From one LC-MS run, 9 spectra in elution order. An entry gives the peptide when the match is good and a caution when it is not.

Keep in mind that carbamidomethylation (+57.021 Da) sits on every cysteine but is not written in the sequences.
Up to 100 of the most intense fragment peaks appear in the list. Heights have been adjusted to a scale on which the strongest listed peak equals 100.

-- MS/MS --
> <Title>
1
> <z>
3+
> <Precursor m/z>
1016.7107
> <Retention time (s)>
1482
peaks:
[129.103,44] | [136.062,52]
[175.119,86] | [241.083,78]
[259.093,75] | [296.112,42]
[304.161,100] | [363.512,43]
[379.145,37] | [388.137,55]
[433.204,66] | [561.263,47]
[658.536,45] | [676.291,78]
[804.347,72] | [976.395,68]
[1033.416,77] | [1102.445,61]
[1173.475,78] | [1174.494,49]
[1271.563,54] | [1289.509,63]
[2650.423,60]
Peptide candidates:
  EKEKEEEEEEEDEDAS(ph)GGDQDQEER	0.90
Modifications: phosphorylation on S16
Assignments:
m/z 175.119: y1+
m/z 304.161: y2+
m/z 433.204: y3+
m/z 561.263: y4+
m/z 676.291: y5+
m/z 804.347: y6+
m/z 976.395: y8+
m/z 1033.416: y9+
m/z 1102.445: y10-H3PO4+
m/z 1173.475: y11-H3PO4+
m/z 241.083: int. EE-H2O
m/z 259.093: int. EE
m/z 388.137: int. EEE

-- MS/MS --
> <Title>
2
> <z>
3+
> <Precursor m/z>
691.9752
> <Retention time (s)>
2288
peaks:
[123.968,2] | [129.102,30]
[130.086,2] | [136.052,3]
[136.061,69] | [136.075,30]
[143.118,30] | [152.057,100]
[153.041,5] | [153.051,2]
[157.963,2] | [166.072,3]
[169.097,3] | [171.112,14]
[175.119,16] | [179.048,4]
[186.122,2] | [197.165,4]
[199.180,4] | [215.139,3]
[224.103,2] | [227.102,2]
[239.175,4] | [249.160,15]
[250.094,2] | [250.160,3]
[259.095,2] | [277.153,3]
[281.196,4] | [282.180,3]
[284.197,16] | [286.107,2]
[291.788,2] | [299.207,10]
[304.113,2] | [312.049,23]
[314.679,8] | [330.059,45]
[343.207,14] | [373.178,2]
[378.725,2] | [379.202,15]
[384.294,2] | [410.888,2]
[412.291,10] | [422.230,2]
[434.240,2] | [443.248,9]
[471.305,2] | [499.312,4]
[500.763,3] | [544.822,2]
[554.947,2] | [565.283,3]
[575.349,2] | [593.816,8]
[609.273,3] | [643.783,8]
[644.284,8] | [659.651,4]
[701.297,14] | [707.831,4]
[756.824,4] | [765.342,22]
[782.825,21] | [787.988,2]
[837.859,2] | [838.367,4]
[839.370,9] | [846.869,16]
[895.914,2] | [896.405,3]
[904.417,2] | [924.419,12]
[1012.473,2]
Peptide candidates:
  GLLYDS(ph)SEEDEERPARK	0.70
  GLLYDSS(ph)EEDEERPARK	0.25
Assignments for the first candidate:
m/z 471.305: y4+
m/z 378.725: y6++
m/z 443.248: y7++
m/z 500.763: y8++
m/z 565.283: y9++
m/z 756.824: y12++
m/z 171.112: b2+
m/z 284.197: b3+
m/z 129.102: y1-H2O+
m/z 130.086: y1-NH3+
m/z 434.240: y7-H2O++
m/z 707.831: y12-H3PO4++
m/z 765.342: y13-H3PO4++
m/z 846.869: y14-H3PO4++
m/z 143.118: a2+
m/z 136.075: immonium Y

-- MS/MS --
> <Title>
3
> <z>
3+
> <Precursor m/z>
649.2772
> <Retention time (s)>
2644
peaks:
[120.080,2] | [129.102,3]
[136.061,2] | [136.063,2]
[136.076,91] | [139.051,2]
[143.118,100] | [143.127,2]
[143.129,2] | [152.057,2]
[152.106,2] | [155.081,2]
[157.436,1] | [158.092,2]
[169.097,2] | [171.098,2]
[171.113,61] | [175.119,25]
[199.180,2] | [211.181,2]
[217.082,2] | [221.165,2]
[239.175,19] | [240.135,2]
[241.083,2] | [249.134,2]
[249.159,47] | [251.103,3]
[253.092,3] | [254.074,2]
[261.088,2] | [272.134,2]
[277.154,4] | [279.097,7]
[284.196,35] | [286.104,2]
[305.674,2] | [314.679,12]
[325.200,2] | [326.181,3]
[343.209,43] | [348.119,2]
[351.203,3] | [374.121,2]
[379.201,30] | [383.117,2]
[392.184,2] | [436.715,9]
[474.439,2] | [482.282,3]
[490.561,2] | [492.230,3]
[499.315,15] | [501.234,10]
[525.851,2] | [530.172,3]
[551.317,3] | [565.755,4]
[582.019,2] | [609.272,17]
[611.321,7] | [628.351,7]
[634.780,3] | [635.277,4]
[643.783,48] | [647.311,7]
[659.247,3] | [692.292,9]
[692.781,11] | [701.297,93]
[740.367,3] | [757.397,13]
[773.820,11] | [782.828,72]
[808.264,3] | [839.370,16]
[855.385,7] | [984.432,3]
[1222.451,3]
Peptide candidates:
  GLLYDS(ph)SEEDEERPAR	0.98
Modifications: phosphorylation on S6
Assignments:
m/z 175.119: y1+
m/z 343.209: y3+
m/z 499.315: y4+
m/z 628.351: y5+
m/z 314.679: y5++
m/z 757.397: y6+
m/z 379.201: y6++
m/z 436.715: y7++
m/z 501.234: y8++
m/z 565.755: y9++
m/z 609.272: y10++
m/z 692.781: y11++
m/z 171.113: b2+
m/z 284.196: b3+
m/z 158.092: y1-NH3+
m/z 325.200: y3-H2O+
m/z 326.181: y3-NH3+
m/z 482.282: y4-NH3+
m/z 611.321: y5-NH3+
m/z 305.674: y5-H2O++
m/z 740.367: y6-NH3+
m/z 855.385: y7-NH3+
m/z 984.432: y8-NH3+
m/z 492.230: y8-H2O++
m/z 643.783: y11-H3PO4++
m/z 701.297: y12-H3PO4++
m/z 782.828: y13-H3PO4++
m/z 839.370: y14-H3PO4++
m/z 143.118: a2+
m/z 169.097: int. PA
m/z 217.082: int. SE
m/z 249.159: int. LY-CO
m/z 251.103: int. YD-CO
m/z 277.154: int. LY
m/z 279.097: int. YD
m/z 374.121: int. EED
m/z 392.184: int. LYD
m/z 136.076: immonium Y

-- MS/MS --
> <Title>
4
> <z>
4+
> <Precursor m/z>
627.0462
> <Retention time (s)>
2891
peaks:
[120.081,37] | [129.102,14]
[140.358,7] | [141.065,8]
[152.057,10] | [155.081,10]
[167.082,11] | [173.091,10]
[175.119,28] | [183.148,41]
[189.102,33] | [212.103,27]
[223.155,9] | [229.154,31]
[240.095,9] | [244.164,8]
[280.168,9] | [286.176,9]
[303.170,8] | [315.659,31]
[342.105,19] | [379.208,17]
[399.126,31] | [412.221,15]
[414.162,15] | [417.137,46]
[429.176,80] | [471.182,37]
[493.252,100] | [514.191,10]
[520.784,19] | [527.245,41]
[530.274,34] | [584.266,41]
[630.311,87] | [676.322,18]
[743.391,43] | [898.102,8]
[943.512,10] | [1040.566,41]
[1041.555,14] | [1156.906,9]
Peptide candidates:
  QES(ph)FEAEKDHIAPSLLHNGFR	0.90
Modifications: phosphorylation on S3
Assignments:
m/z 175.119: y1+
m/z 379.208: y3+
m/z 493.252: y4+
m/z 630.311: y5+
m/z 315.659: y5++
m/z 743.391: y6+
m/z 943.512: y8+
m/z 1040.566: y9+
m/z 520.784: y9++
m/z 240.095: b2-H2O+
m/z 120.081: immonium F

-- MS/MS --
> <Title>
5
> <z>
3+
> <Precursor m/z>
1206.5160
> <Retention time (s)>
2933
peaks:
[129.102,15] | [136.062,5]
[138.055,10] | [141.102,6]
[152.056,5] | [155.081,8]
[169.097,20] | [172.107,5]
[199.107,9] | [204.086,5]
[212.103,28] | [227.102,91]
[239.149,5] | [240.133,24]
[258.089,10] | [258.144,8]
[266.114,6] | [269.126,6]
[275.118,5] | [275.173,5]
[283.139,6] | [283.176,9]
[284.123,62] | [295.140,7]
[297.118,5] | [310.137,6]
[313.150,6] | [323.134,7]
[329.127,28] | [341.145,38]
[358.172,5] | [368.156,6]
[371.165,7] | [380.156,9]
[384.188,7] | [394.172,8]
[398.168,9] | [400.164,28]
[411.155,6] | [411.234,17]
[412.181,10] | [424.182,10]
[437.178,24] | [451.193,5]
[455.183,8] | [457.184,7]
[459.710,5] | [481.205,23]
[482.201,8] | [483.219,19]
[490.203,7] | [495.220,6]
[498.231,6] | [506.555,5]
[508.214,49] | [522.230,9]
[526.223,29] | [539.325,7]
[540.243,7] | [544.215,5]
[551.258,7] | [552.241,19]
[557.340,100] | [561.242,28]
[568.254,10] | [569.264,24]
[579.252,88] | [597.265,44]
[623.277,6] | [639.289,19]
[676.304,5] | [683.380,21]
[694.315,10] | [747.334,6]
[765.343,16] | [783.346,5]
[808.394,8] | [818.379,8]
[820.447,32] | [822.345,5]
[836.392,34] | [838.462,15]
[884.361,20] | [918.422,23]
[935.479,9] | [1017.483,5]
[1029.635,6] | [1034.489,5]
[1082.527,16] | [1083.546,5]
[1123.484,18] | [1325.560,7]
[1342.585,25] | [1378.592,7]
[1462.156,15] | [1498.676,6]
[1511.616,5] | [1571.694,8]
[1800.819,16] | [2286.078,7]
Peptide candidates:
  GGPEGGAAPAAPCAAGSGPADTEMEEVFDHGS(ph)PGKQK	0.90
Modifications: phosphorylation on S32
Assignments:
m/z 275.173: y2+
m/z 557.340: y5+
m/z 918.422: y8+
m/z 459.710: y8++
m/z 212.103: b3+
m/z 341.145: b4+
m/z 398.168: b5+
m/z 455.183: b6+
m/z 526.223: b7+
m/z 597.265: b8+
m/z 694.315: b9+
m/z 765.343: b10+
m/z 836.392: b11+
m/z 129.102: y1-H2O+
m/z 258.144: y2-NH3+
m/z 683.380: y7-H3PO4+
m/z 820.447: y8-H3PO4+
m/z 451.193: y8-NH3++
m/z 935.479: y9-H3PO4+
m/z 1082.527: y10-H3PO4+
m/z 1800.819: y16-H3PO4+
m/z 1342.585: y26-H3PO4++
m/z 1462.156: y29-H3PO4++
m/z 323.134: b4-H2O+
m/z 380.156: b5-H2O+
m/z 437.178: b6-H2O+
m/z 508.214: b7-H2O+
m/z 579.252: b8-H2O+
m/z 676.304: b9-H2O+
m/z 747.334: b10-H2O+
m/z 818.379: b11-H2O+
m/z 313.150: a4+
m/z 498.231: a7+
m/z 569.264: a8+
m/z 808.394: a11+
m/z 141.102: int. AP-CO
m/z 155.081: int. GP
m/z 169.097: int. AP
m/z 199.107: int. PE-CO
m/z 227.102: int. PE
m/z 240.133: int. AAP
m/z 258.089: int. PC
m/z 266.114: int. GPE-H2O
m/z 283.176: int. PGK
m/z 284.123: int. GPE
m/z 329.127: int. APC
m/z 400.164: int. FDH
m/z 411.234: int. PGKQ
m/z 412.181: int. PEGGA
m/z 457.184: int. FDHG
m/z 483.219: int. PEGGAA
m/z 544.215: int. PCAAGS
m/z 568.254: int. PAAPCA

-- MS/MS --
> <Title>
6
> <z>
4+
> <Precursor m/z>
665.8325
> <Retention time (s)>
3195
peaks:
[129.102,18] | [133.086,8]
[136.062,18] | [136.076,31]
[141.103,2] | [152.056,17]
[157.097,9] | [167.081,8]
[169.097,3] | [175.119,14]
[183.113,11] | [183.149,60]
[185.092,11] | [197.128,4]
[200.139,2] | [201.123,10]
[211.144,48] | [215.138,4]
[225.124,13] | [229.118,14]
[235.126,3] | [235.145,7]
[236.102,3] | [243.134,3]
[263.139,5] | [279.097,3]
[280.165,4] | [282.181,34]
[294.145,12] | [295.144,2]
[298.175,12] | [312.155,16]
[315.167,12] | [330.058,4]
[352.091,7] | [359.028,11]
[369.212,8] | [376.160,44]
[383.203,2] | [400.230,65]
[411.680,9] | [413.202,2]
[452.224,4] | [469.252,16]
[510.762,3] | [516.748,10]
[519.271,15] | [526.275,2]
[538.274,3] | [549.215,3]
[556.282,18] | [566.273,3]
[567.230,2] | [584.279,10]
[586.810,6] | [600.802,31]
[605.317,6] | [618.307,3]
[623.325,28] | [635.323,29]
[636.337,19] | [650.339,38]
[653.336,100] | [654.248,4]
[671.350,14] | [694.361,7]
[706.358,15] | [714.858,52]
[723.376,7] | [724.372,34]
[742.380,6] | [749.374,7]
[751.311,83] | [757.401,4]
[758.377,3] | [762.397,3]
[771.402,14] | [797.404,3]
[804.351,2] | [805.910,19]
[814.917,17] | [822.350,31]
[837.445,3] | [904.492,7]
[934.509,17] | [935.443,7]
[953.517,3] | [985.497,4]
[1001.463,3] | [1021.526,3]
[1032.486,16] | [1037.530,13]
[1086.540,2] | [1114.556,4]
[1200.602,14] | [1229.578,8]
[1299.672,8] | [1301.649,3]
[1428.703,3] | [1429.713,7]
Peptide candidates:
  KADGPRPSLDYVELSPLAPSS(ph)PQR	0.99
Modifications: phosphorylation on S21
Assignments:
m/z 175.119: y1+
m/z 400.230: y3+
m/z 567.230: y4+
m/z 751.311: y6+
m/z 376.160: y6++
m/z 822.350: y7+
m/z 411.680: y7++
m/z 935.443: y8+
m/z 1032.486: y9+
m/z 516.748: y9++
m/z 200.139: b2+
m/z 315.167: b3+
m/z 235.126: b5++
m/z 1037.530: b10+
m/z 519.271: b10++
m/z 1200.602: b11+
m/z 600.802: b11++
m/z 1299.672: b12+
m/z 650.339: b12++
m/z 1428.703: b13+
m/z 714.858: b13++
m/z 771.402: b14++
m/z 814.917: b15++
m/z 383.203: y3-NH3+
m/z 469.252: y4-H3PO4+
m/z 549.215: y4-H2O+
m/z 556.282: y5-H3PO4+
m/z 653.336: y6-H3PO4+
m/z 724.372: y7-H3PO4+
m/z 934.509: y9-H3PO4+
m/z 183.113: b2-NH3+
m/z 904.492: b9-H2O+
m/z 510.762: b10-NH3++
m/z 762.397: b14-H2O++
m/z 805.910: b15-H2O++
m/z 141.103: int. AP-CO
m/z 157.097: int. PS-CO
m/z 167.081: int. PS-H2O
m/z 169.097: int. AP
m/z 183.149: int. PL-CO
m/z 185.092: int. PS
m/z 201.123: int. SL
m/z 211.144: int. PL
m/z 215.138: int. EL-CO
m/z 225.124: int. EL-H2O
m/z 229.118: int. LD
m/z 235.145: int. YV-CO
m/z 243.134: int. EL
m/z 263.139: int. YV
m/z 279.097: int. DY
m/z 280.165: int. PSL-H2O
m/z 282.181: int. PLA
m/z 298.175: int. PSL
m/z 352.091: int. PSS(ph)
m/z 369.212: int. SPLA
m/z 413.202: int. PSLD
m/z 136.076: immonium Y

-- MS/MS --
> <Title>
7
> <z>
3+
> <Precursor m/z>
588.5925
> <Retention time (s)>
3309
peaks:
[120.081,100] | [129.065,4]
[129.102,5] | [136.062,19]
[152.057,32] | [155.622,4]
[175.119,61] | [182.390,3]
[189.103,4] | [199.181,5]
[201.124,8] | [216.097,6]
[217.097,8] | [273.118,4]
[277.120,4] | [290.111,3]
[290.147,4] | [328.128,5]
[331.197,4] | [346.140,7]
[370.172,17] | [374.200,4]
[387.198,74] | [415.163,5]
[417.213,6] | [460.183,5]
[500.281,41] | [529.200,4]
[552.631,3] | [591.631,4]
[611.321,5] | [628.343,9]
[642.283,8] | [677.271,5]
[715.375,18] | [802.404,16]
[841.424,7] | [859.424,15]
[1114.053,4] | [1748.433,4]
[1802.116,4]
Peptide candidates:
  ISS(ph)FENFGSSQLPDR	0.95
Modifications: phosphorylation on S3
Assignments:
m/z 175.119: y1+
m/z 290.147: y2+
m/z 387.198: y3+
m/z 500.281: y4+
m/z 628.343: y5+
m/z 715.375: y6+
m/z 802.404: y7+
m/z 859.424: y8+
m/z 201.124: b2+
m/z 273.118: y2-NH3+
m/z 370.172: y3-NH3+
m/z 611.321: y5-NH3+
m/z 841.424: y8-H2O+
m/z 417.213: b4-H3PO4+
m/z 216.097: int. SQ
m/z 277.120: int. FE
m/z 120.081: immonium F

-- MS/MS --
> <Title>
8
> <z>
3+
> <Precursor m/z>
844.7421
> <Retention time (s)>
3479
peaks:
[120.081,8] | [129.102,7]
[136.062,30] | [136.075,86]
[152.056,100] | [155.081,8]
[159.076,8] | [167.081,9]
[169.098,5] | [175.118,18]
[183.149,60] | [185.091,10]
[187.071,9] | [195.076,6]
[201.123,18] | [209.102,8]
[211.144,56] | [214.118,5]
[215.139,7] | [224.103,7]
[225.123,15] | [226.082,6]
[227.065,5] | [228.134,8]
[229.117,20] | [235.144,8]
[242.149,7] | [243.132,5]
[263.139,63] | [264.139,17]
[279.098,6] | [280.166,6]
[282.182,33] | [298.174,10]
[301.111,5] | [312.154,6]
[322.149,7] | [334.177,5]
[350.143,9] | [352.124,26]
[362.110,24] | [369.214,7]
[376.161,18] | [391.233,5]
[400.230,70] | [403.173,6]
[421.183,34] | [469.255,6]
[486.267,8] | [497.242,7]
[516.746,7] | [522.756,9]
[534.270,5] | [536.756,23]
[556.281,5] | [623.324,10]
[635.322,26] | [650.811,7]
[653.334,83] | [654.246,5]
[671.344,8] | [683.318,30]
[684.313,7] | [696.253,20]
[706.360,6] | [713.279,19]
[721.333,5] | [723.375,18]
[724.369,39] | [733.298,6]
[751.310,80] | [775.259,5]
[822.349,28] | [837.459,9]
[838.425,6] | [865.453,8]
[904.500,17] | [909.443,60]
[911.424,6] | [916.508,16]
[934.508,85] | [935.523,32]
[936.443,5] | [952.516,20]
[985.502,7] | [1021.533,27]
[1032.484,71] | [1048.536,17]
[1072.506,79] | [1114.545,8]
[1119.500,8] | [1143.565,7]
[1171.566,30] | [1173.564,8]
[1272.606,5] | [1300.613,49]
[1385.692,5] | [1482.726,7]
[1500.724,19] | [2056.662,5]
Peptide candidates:
  ADGPRPSLDYVELSPLAPSS(ph)PQR	0.98
Modifications: phosphorylation on S20
Assignments:
m/z 175.118: y1+
m/z 400.230: y3+
m/z 751.310: y6+
m/z 376.161: y6++
m/z 822.349: y7+
m/z 1032.484: y9+
m/z 516.746: y9++
m/z 1173.564: y21++
m/z 187.071: b2+
m/z 497.242: b5+
m/z 909.443: b9+
m/z 1072.506: b10+
m/z 536.756: b10++
m/z 1171.566: b11+
m/z 1300.613: b12+
m/z 650.811: b12++
m/z 1500.724: b14+
m/z 469.255: y4-H3PO4+
m/z 556.281: y5-H3PO4+
m/z 653.334: y6-H3PO4+
m/z 733.298: y6-H2O+
m/z 724.369: y7-H3PO4+
m/z 837.459: y8-H3PO4+
m/z 934.508: y9-H3PO4+
m/z 1021.533: y10-H3PO4+
m/z 226.082: b3-H2O+
m/z 1482.726: b14-H2O+
m/z 159.076: a2+
m/z 155.081: int. GP
m/z 167.081: int. PS-H2O
m/z 169.098: int. AP
m/z 183.149: int. PL-CO
m/z 185.091: int. PS
m/z 201.123: int. SL
m/z 211.144: int. PL
m/z 215.139: int. EL-CO
m/z 225.123: int. EL-H2O
m/z 229.117: int. LD
m/z 235.144: int. YV-CO
m/z 243.132: int. EL
m/z 263.139: int. YV
m/z 279.098: int. DY
m/z 280.166: int. PSL-H2O
m/z 282.182: int. PLA
m/z 298.174: int. PSL
m/z 369.214: int. SPLA
m/z 136.075: immonium Y

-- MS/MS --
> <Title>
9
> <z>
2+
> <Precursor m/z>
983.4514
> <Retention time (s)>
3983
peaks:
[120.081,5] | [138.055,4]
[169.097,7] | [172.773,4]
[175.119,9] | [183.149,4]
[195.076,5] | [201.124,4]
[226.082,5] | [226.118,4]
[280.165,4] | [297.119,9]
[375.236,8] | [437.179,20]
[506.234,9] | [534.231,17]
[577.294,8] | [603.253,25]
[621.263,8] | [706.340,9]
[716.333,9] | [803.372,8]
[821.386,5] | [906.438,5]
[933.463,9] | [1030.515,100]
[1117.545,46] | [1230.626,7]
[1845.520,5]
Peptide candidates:
  QNAAS(ph)PSLSPGGLESDLSR	0.80
  QNAASPS(ph)LSPGGLESDLSR	0.10
Assignments for the first candidate:
m/z 175.119: y1+
m/z 375.236: y3+
m/z 577.294: y5+
m/z 706.340: y6+
m/z 933.463: y9+
m/z 1030.515: y10+
m/z 1117.545: y11+
m/z 1230.626: y12+
m/z 226.082: b2-NH3+
m/z 297.119: b3-NH3+
m/z 201.124: int. SL

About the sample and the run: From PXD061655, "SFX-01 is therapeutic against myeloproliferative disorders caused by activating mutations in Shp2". Origin (species): Mus musculus. CD11b+ bone marrow cells lysed in 8 M urea with phosphatase inhibitors; 110 µg protein trypsin-digested; desalting and TiO2 phosphopeptide enrichment on AssayMAP Bravo; nanoLC (60 min gradient) on Q Exactive Plus, data-dependent top15. Recorded for this sample: material: CD11b+ myeloid bone marrow cells; genotype: Ptpn11 D61G heterozygous; time: 2 h; medium: serum-free medium; extract: TiO2-enriched phosphopeptides. Protease: trypsin.